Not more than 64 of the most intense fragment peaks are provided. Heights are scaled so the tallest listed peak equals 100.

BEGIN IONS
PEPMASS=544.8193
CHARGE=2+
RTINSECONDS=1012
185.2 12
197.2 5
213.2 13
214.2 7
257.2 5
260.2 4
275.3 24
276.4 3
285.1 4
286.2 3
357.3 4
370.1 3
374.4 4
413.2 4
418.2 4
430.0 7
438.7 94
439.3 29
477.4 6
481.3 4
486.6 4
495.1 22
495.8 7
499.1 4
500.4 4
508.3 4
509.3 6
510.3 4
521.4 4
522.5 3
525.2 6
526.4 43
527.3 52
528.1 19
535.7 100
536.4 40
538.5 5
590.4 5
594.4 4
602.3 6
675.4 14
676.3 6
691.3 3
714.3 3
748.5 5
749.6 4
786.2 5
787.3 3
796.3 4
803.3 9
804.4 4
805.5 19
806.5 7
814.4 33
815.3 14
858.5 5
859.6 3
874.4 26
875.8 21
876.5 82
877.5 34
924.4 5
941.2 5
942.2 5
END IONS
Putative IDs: {"VIAGGTLSDKK": "confident"}
Modifications: none
Theoretical neutral mass: 1087.6237 Da
Matched intensity: 54%
Cleavages seen: 7 of 10
Precursor neutral mass: 1087.624 Da
Residues whose order the peaks leave open: G5-T6, S8-D9
Fragment matches: a2 185.2, b2 213.2, y2-H2O 257.2, y2 275.3, y9++ 438.7, y4 477.4, b6-H2O 481.3, y10++ 495.1, p-H2O++ 535.7, y5 590.4, b7-H2O 594.4, y7 748.5, y8 805.5, y8 iso1 806.5, b9 814.4, b9 iso1 815.3, y9-H2O 858.5, y9-H2O iso1 859.6, y9 876.5, y9 iso1 877.5

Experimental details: Cell pellets sonicated, proteins separated by SDS-PAGE with in-gel digestion, or S-Trap plus basic pH reversed-phase fractionation for pairwise pellets; supernatants enriched with StrataClean beads then gel. C18 nanoLC, CID data-dependent MS/MS on LTQ Orbitrap, Velos Pro or Elite. Conditions of this sample: medium: YCFA medium. Protease used: trypsin. How were the ions fragmented? By CID. MS2 resolution: low (0.5 m/z tolerance).